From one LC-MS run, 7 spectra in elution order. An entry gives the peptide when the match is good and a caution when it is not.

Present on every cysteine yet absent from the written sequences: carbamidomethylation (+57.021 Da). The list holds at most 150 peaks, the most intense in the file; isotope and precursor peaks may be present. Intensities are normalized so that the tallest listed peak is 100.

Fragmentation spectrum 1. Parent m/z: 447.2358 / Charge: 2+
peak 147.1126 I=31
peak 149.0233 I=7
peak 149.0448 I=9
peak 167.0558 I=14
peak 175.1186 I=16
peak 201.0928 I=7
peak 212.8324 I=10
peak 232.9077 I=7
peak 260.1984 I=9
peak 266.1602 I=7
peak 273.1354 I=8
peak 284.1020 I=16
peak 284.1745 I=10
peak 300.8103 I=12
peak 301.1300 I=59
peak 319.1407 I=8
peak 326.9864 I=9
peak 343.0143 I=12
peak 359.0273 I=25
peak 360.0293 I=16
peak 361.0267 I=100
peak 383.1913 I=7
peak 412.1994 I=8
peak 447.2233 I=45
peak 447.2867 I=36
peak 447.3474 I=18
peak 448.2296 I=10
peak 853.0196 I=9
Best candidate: no confident match

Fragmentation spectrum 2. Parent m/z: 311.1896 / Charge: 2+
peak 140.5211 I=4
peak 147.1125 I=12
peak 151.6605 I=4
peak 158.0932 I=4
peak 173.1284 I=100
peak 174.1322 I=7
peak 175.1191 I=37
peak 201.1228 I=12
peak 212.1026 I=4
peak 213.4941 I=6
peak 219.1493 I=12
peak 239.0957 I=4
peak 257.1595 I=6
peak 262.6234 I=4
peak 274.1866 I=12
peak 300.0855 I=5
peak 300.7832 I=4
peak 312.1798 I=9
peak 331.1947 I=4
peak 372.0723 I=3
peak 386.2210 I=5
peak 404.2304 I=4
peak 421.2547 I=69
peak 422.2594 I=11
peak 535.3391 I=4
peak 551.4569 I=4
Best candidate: no reliable match

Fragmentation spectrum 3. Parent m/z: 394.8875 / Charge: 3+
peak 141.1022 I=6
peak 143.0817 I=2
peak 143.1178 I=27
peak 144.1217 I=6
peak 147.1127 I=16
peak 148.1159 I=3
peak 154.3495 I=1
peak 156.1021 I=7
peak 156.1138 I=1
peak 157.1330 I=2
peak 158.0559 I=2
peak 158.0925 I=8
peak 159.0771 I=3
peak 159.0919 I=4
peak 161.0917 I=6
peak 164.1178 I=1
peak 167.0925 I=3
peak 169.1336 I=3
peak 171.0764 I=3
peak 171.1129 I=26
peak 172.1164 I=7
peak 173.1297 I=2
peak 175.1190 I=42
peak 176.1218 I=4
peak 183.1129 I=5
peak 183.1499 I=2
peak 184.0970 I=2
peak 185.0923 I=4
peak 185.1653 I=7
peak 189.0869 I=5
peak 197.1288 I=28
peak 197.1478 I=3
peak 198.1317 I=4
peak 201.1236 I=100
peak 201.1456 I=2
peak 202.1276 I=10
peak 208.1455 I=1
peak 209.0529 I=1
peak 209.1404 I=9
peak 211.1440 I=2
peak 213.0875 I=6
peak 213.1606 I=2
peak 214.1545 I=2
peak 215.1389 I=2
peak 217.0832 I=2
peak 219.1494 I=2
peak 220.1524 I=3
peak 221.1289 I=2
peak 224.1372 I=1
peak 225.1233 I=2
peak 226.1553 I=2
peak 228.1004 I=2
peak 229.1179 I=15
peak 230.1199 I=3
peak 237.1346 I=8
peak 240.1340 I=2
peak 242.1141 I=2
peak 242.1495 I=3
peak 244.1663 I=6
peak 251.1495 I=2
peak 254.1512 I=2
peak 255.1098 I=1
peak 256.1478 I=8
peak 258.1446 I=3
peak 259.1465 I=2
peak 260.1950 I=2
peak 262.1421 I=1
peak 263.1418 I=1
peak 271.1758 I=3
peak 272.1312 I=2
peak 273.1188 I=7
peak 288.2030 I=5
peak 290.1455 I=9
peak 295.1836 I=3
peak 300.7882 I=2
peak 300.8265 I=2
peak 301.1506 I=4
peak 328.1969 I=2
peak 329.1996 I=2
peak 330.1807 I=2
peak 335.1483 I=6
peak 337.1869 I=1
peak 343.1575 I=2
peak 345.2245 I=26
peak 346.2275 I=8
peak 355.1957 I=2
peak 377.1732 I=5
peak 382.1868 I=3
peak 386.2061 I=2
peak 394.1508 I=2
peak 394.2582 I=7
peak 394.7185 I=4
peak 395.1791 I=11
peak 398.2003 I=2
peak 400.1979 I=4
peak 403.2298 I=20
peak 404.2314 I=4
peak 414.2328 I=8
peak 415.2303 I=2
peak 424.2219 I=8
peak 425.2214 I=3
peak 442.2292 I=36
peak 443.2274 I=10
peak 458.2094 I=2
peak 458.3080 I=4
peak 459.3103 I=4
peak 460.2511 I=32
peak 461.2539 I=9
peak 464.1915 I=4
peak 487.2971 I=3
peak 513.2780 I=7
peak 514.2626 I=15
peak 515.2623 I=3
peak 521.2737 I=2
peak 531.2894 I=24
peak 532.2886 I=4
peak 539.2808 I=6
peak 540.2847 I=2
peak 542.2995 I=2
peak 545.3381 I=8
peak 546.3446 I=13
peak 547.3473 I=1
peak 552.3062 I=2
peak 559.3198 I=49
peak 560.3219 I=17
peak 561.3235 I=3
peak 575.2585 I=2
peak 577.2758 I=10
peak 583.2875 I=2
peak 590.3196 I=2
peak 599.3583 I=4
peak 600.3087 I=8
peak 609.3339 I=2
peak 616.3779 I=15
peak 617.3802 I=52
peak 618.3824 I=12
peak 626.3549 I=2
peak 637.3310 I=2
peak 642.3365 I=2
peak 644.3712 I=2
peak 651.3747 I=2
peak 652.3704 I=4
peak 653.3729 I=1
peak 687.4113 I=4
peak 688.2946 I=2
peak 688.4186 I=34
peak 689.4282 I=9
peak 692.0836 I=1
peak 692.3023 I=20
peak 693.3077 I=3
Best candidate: unknown
Seems to contain ions of: VAASLGIR [z=2] - 171.1129 b2 | 175.1190 y1 | 242.1495 b3 | 288.2030 y2 | 345.2245 y3 | 458.3080 y4 | 545.3381 y5 | 616.3779 y6 | 687.4113 y7

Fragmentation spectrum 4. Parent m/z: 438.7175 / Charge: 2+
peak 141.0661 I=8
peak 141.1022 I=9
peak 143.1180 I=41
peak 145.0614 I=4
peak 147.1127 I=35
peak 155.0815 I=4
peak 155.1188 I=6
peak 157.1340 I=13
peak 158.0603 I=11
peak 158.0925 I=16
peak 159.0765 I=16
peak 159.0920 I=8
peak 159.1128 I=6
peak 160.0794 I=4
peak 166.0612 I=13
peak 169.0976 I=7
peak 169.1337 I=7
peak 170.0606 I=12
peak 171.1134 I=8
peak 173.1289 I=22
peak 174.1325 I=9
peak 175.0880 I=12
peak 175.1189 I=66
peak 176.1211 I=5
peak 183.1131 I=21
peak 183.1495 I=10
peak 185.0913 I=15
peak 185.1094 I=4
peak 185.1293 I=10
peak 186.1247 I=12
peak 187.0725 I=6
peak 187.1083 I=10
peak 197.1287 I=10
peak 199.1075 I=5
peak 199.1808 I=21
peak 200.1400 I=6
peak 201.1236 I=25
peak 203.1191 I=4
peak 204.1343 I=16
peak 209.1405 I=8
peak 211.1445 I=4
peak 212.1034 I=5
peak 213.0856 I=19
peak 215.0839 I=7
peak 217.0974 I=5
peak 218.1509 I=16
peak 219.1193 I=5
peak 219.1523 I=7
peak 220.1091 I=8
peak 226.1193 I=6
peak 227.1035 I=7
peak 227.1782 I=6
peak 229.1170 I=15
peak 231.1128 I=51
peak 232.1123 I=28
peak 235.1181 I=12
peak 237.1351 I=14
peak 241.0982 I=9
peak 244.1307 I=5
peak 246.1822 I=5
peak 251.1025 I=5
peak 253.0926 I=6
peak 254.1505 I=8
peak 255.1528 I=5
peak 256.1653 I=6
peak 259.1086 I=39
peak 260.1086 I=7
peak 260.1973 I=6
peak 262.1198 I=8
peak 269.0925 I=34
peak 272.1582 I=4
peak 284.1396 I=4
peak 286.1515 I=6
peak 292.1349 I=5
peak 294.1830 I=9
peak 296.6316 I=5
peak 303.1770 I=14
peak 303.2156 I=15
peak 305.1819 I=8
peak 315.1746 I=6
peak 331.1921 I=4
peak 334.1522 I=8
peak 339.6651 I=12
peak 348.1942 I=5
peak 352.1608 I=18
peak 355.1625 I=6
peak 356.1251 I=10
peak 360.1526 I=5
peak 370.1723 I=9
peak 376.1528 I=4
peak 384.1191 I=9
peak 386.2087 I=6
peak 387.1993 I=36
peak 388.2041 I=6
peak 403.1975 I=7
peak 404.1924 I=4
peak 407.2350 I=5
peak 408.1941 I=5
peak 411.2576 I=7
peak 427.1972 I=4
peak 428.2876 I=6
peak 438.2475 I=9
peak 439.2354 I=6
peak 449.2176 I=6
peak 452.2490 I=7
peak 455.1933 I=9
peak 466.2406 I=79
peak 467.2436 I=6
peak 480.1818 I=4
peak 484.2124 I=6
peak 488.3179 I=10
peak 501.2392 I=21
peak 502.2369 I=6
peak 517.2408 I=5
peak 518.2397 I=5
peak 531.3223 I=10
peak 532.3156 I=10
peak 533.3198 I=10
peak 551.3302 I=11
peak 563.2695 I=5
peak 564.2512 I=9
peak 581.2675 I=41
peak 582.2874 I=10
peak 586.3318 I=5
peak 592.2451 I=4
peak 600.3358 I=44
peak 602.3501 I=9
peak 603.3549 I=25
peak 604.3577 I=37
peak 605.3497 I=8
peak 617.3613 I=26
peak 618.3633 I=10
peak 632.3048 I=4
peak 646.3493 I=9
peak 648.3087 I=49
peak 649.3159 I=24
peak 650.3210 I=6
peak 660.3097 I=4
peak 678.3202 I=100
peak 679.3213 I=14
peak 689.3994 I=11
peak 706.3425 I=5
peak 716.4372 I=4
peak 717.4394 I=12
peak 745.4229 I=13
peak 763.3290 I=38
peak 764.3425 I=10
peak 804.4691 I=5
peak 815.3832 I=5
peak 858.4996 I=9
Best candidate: LDFNPDR
Certainty: fair
Other contenders: none close
Peak identities: 158.0925 y1-NH3 | 175.1189 y1 | 176.1211 y1 M+1 | 201.1236 a2 | 229.1170 b2 | 348.1942 a3 | 370.1723 y3-NH3 | 387.1993 y3 | 388.2041 y3 M+1 | 484.2124 y4-NH3 | 501.2392 y4 | 648.3087 y5 | 649.3159 y5 M+1 | 650.3210 y5 M+2 | 763.3290 y6
Probable second peptide in the scan: VSGSQIVDIDKR [z=3] - 187.1083 b2 | 244.1307 b3 | 303.2156 y2 | 531.3223 y4 | 646.3493 y5 | 745.4229 y6 | 858.4996 y7

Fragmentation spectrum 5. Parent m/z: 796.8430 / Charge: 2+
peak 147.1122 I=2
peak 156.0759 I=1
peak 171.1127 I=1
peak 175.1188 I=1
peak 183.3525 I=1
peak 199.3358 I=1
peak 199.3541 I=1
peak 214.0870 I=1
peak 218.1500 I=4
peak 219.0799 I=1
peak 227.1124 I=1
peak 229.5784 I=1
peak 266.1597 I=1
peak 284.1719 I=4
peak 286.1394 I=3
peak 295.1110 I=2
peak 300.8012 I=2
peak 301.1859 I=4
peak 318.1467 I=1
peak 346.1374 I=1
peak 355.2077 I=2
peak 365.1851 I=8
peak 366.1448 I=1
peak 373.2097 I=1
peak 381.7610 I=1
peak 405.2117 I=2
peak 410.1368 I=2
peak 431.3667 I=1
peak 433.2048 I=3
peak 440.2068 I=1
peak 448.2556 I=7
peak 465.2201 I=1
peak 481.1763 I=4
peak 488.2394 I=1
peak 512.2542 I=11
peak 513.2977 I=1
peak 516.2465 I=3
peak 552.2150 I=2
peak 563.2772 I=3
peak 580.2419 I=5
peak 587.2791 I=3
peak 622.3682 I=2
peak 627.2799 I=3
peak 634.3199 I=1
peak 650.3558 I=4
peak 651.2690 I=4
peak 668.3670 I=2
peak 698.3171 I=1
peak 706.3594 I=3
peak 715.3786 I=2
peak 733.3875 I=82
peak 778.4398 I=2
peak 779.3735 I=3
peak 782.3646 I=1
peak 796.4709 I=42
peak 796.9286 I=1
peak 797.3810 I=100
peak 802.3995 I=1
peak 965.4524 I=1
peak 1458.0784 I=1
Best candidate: not identified

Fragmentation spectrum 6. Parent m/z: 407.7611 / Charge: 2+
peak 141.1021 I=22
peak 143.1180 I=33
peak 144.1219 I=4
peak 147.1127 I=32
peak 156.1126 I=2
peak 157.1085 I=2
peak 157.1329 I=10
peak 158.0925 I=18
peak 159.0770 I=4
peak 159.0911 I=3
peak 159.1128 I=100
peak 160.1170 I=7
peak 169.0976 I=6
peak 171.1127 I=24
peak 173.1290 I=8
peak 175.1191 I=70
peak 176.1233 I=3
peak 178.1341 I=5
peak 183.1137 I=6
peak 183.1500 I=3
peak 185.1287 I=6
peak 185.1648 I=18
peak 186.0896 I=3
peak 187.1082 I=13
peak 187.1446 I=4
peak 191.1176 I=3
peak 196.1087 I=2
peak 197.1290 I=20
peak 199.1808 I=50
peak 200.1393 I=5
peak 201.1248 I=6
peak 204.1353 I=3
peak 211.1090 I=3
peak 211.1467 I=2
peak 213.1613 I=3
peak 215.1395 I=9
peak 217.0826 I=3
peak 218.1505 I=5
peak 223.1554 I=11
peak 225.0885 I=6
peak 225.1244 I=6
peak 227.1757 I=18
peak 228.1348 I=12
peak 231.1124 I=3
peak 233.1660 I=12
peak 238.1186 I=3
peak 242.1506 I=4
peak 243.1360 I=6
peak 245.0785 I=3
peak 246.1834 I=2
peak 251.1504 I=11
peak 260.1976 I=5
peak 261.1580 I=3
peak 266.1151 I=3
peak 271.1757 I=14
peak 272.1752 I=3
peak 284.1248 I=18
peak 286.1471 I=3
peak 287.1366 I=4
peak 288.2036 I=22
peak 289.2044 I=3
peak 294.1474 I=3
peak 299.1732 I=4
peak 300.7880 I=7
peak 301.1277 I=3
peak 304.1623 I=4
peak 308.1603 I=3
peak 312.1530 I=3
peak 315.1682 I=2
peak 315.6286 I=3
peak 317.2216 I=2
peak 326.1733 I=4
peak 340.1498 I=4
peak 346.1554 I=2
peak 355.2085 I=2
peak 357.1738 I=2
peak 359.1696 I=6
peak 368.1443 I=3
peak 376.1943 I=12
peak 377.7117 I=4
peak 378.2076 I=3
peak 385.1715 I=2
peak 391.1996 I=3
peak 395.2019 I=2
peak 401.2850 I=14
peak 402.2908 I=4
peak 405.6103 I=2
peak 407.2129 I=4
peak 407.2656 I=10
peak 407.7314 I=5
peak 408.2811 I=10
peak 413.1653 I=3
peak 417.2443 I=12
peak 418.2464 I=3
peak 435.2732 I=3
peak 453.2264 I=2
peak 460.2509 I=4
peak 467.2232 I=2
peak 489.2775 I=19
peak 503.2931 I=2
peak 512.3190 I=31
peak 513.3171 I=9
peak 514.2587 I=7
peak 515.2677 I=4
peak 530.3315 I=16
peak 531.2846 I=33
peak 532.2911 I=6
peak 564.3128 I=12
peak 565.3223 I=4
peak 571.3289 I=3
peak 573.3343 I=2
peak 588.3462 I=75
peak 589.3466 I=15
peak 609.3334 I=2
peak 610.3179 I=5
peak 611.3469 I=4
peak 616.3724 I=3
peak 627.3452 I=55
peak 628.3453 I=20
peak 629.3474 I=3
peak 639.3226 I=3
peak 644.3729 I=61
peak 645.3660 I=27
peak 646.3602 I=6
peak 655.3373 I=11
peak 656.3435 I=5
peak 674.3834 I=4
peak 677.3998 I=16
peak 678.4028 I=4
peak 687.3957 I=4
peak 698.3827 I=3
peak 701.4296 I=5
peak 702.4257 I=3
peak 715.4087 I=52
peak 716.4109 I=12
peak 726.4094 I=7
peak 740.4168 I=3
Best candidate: no confident match

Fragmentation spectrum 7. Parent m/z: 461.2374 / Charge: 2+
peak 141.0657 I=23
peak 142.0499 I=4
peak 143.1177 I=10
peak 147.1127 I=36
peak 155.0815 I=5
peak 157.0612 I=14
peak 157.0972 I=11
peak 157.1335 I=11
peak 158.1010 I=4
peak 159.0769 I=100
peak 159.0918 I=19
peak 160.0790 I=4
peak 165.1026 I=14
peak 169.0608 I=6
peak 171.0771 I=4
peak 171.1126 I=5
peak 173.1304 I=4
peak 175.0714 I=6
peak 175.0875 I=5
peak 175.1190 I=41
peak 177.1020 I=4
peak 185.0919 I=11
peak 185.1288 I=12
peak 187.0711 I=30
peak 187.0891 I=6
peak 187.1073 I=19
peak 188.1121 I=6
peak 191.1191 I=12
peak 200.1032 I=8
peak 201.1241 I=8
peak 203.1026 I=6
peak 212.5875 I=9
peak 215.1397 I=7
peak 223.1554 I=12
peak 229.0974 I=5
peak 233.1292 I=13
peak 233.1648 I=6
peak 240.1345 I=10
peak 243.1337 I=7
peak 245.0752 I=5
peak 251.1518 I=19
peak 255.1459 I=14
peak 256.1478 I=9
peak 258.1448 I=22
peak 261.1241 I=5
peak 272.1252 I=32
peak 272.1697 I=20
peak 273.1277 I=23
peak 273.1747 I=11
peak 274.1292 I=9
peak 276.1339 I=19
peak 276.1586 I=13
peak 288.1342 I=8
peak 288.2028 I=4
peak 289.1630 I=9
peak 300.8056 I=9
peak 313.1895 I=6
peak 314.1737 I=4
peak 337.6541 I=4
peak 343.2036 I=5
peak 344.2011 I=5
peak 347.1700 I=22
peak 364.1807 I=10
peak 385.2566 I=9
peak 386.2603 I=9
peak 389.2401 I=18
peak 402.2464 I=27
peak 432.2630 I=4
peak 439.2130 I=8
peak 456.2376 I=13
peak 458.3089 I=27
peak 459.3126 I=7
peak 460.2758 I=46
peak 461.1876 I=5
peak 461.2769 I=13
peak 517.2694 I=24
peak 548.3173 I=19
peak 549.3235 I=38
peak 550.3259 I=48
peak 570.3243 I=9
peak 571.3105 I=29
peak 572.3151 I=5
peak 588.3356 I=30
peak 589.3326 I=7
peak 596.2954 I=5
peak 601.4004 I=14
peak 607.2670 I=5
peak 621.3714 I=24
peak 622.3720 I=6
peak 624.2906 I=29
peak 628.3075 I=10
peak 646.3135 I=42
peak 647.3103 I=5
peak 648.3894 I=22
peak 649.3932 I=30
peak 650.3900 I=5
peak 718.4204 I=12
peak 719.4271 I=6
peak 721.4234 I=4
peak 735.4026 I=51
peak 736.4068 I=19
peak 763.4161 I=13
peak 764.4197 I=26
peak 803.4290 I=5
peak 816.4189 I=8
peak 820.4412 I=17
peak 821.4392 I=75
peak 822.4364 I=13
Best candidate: DAFQALEK
Certainty: fair
Other contenders: none close
Peak identities: 147.1127 y1 | 159.0769 a2 | 160.0790 a2 M+1 | 169.0608 b2-H2O | 187.0711 b2 | 258.1448 y2-H2O | 276.1586 y2 | 313.1895 QAL internal | 314.1737 ALE internal | 347.1700 AFQ internal | 389.2401 y3 | 570.3243 y5-H2O | 571.3105 y5-NH3 | 572.3151 y5-NH3 M+1 | 588.3356 y5 | 628.3075 b6-H2O | 646.3135 b6 | 735.4026 y6 | 736.4068 y6 M+1
Probable second peptide in the scan: HLMGQGLEDLNR [z=3] - 175.1190 y1 | 251.1518 b2 | 289.1630 y2 | 402.2464 y3 | 439.2130 b4 | 517.2694 y4 | 624.2906 b6 | 816.4189 y7

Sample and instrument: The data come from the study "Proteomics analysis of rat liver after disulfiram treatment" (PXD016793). The sample was sourced from Rattus norvegicus. The sample: strain: Sprague-Dawley; material: liver; treatment: disulfiram; dose: 100 mg/kg body weight; medium: standard diet; time: 12 weeks. Proteins were digested with trypsin. Run on Q Exactive, fragmented with HCD.